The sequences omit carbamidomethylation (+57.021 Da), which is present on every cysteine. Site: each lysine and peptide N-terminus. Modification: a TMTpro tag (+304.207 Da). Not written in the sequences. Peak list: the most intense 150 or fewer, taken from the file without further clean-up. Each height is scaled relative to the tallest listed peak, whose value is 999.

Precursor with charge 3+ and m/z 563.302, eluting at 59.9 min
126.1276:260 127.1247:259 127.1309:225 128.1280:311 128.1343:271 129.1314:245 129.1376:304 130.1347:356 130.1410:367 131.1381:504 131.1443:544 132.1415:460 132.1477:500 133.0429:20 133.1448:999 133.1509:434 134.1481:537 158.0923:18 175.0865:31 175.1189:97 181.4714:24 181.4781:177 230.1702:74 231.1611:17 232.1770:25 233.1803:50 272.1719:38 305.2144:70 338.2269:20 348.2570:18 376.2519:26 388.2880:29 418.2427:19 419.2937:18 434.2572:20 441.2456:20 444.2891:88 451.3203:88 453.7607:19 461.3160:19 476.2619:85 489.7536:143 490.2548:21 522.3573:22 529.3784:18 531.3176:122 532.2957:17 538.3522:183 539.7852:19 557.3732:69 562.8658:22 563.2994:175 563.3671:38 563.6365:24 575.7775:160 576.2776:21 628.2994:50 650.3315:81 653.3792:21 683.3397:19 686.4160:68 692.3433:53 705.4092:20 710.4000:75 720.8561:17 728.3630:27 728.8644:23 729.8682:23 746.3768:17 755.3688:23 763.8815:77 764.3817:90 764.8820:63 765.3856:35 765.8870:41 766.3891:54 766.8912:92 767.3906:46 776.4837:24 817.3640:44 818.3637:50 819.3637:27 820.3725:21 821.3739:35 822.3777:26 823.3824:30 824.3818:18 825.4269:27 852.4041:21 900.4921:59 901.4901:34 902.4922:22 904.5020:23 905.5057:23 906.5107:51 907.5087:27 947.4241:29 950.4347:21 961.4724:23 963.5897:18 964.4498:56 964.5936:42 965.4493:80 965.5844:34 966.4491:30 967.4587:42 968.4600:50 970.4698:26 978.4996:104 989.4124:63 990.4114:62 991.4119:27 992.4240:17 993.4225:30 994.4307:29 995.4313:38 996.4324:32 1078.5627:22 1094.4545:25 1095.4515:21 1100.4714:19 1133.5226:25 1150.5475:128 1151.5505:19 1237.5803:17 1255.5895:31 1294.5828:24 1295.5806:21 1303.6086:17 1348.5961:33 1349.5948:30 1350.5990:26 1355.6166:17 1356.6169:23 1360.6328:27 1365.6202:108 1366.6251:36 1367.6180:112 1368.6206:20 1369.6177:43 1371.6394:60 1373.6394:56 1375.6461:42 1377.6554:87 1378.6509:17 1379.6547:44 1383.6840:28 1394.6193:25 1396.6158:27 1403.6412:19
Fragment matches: [(126.1276, "tag reporter"), (127.1247, "tag reporter"), (127.1309, "tag reporter"), (128.1280, "tag reporter"), (128.1343, "tag reporter"), (129.1314, "tag reporter"), (129.1376, "tag reporter"), (130.1347, "tag reporter"), (130.1410, "tag reporter"), (131.1381, "tag reporter"), (131.1443, "tag reporter"), (132.1415, "tag reporter"), (132.1477, "tag reporter"), (133.0429, "Imm-C(cam)"), (133.1448, "tag reporter"), (133.1509, "tag reporter"), (134.1481, "tag reporter"), (231.1611, "b1++"), (305.2144, "cleaved tag"), (451.3203, "y1"), (461.3160, "b1"), (489.7536, "b5++"), (490.2548, "b5++ isotope"), (538.3522, "y2"), (557.3732, "b2-NH3"), (563.2994, "precursor+++"), (563.6365, "precursor+++ isotope"), (575.7775, "b7++"), (576.2776, "b7++ isotope"), (653.3792, "y3"), (686.4160, "b3-NH3"), (710.4000, "y4"), (825.4269, "y5"), (961.4724, "b5-NH3"), (978.4996, "b5"), (1133.5226, "b7-NH3"), (1150.5475, "b7"), (1151.5505, "b7 isotope"), (1237.5803, "b8")]
Assignment: RIECDGDSK, probability 99%
PTMs: only the fixed ones; Intensity explained: 65%; Neutral mass: 1686.884 Da; Order not fixed by the main ion series: I2-C4

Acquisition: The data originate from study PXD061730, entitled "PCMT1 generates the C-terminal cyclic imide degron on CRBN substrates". The study covers Homo sapiens and Mus musculus. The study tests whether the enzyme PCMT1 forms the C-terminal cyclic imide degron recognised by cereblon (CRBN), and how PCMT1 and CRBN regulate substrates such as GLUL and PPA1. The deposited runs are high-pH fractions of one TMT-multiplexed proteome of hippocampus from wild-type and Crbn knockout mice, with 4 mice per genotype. Sample details: run type: fraction series; material: hippocampus; tmt channels: wild type and Crbn knockout mice (4 each); fraction: 14. Peptides were generated by digestion with trypsin. Spectra from Orbitrap Eclipse, fragmentation method HCD.